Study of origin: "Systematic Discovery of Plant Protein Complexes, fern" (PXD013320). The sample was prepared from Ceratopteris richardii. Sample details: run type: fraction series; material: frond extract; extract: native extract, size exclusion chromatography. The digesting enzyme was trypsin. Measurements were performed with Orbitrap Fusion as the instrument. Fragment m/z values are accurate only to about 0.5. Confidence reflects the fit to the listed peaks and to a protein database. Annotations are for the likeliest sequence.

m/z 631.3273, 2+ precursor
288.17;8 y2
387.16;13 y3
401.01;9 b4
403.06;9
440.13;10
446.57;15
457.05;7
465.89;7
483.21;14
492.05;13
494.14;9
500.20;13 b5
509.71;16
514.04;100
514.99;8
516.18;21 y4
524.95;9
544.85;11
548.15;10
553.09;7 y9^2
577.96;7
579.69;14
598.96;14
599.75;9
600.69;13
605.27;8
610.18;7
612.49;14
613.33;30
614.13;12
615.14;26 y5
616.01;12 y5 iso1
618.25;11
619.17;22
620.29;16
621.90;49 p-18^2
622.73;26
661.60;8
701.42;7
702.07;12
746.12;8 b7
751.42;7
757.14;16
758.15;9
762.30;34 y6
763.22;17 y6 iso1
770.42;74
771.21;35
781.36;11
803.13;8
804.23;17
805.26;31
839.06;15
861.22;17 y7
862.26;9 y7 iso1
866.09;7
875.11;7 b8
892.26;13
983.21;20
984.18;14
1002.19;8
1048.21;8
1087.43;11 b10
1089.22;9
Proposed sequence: VGDEVM(ox)VEVLR, 99%
Share of listed intensity explained: 25%
Neutral mass: 1260.640 Da
Order not shown by the fragments: V1-G2, D3-E4